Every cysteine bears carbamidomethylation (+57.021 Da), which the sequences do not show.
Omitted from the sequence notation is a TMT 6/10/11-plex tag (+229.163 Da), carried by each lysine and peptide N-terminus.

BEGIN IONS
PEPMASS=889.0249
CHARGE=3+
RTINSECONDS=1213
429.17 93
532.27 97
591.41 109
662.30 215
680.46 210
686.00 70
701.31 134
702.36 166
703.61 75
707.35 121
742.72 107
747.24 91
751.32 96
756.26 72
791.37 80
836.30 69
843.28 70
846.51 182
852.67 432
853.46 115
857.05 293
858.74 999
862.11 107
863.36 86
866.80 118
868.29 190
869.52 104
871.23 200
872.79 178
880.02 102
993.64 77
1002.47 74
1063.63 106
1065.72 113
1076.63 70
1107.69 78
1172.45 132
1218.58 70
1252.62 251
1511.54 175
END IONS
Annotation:
y4	680.46
y5 +A	751.32
y11^2	707.35
y12^2 +A	742.72
y14^2 +CA	858.74
b5	863.36
b8^2 +SCA	591.41
b9 +A	1252.62
b12 +GDS	1511.54
b12^2	756.26
b13^2 +C	836.30
b16^2 +T[Dehydrated]CA	993.64
b18^2 +GS	1065.72
y4-H2O	662.30
b5-NH3	846.51
Putative peptide: M[Oxidation]DPNCSCAAGDSCT[Dehydrated]CAGSCK, probability 20%; else M[Oxidation]DPNCSCAAGD[Dehydrated]SCTCAGSCK, probability 10%; else M[Oxidation]DPNCSCAAGDS[Dehydrated]CTCAGSCK, probability 5%

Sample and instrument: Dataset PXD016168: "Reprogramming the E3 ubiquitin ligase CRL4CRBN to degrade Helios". The sample under study is from Homo sapiens. Sample conditions: run type: fraction series; strain: Jurkat; material: cells; health: T-cell acute lymphoblastic leukemia cell line; time: 4 hours; tmt channels: vehicle (DMSO) x3, ALV1 1 µM, ALV2 1 µM; fraction: 13. enzyme=trypsin. Instrument used: Orbitrap Fusion Lumos. Fragmentation used: CID. Low-resolution MS/MS; allow 0.5 m/z on fragment masses.